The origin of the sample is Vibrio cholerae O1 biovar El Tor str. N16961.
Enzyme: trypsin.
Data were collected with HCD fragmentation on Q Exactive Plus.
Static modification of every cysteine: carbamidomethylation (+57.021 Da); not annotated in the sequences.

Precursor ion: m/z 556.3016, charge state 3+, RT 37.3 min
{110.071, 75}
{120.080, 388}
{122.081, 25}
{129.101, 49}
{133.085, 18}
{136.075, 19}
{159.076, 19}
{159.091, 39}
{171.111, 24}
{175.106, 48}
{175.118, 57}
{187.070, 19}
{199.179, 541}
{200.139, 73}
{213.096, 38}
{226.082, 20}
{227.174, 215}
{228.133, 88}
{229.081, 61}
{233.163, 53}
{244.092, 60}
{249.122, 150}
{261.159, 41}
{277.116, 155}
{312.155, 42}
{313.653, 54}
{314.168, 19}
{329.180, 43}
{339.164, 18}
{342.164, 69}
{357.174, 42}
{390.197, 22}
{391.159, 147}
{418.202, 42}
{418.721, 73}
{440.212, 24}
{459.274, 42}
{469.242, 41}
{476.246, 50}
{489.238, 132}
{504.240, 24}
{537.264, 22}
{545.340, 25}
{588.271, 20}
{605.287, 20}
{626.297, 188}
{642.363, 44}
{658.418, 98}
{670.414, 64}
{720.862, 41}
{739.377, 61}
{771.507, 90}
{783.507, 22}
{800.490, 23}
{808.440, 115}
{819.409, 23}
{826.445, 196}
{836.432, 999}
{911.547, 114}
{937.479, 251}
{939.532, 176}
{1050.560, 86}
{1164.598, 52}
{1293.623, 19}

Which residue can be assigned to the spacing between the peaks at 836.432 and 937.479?
For a gap of 101.047, the match is threonine (T), with residue mass 101.048.

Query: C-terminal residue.
The residue is arginine (R).

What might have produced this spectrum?
ILFENLTPLHANER, probability 0.99

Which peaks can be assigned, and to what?
* 110.071 = H immonium
* 120.080 = F immonium
* 175.118 = y1
* 199.179 = a2
* 200.139 = internal NL-CO
* 226.082 = internal EN-H2O
* 227.174 = b2
* 228.133 = internal NL
* 233.163 = internal LF-CO
* 244.092 = internal EN
* 249.122 = internal FE-CO
* 261.159 = internal LF
* 277.116 = internal FE
* 313.653 = y5²⁺
* 329.180 = internal NLT
* 339.164 = internal ENL-H2O
* 357.174 = internal ENL
* 390.197 = internal LFE
* 391.159 = internal FEN
* 418.202 = y3
* 418.721 = y7²⁺
* 469.242 = y8²⁺
* 489.238 = y4
* 504.240 = internal LFEN
* 626.297 = y5
* 720.862 = y12²⁺
* 739.377 = y6
* 819.409 = y7-NH3
* 836.432 = y7
* 937.479 = y8
* 1050.560 = y9
* 1164.598 = y10

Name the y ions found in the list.
y1, y3, y4, y5, y6, y7, y8, y9, y10 and y12.

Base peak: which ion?
m/z 836.432 is y7: the last 7 residues (PLHANER), charge 1+.

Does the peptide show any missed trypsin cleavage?
Zero missed sites.

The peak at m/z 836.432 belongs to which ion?
It is y7 at m/z 836.432: the last 7 residues (PLHANER), charge 1+.